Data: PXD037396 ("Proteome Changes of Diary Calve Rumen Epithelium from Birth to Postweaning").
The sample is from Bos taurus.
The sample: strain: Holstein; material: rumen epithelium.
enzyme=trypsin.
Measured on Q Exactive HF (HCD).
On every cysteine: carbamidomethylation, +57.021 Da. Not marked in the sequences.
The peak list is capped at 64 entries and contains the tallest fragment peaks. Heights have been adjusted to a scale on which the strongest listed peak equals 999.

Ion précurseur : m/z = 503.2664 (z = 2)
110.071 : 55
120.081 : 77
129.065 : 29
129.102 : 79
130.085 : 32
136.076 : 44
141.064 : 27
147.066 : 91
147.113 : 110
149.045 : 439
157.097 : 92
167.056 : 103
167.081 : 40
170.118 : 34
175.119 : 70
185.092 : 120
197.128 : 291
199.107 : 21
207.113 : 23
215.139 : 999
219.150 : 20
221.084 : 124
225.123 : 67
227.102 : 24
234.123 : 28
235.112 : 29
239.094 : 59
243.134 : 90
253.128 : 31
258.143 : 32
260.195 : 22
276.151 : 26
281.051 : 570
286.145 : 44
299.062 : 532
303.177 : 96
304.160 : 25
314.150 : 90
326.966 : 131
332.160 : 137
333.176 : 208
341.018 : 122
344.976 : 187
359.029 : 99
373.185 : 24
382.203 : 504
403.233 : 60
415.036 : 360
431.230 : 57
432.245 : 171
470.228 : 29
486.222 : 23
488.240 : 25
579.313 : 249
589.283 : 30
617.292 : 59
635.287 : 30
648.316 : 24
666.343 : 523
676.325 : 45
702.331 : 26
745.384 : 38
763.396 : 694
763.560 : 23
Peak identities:
* 147.113 = y1 +K
* 276.151 = y2 +E
* 333.176 = y3 +G
* 432.245 = y4 +V
* 579.313 = y5 +F
* 666.343 = y6 +S
* 763.396 = y7 +P
* 382.203 = y7^2
* 243.134 = b2 +EL
* 129.102 = y1-H2O
* 130.085 = y1-NH3
* 258.143 = y2-H2O
* 745.384 = y7-H2O
* 225.123 = b2-H2O
* 215.139 = a2
* 157.097 = int VG
* 167.081 = int PS-H2O
* 185.092 = int PS
* 314.150 = int PSF-H2O
* 332.160 = int PSF
* 431.230 = int PSFV
* 617.292 = int PSFVGE
* 120.081 = immonium F
Putative peptide: ELPSFVGEK (99%)
Chemical formula: C46H72N10O15; Precursor mass error: +0.4 ppm; Intensity explained: 52%; Bonds covered: 7 of 8; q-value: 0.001; Protein: Protein S100-A2 (S100A2, P10462); Order taken from the database: E1-L2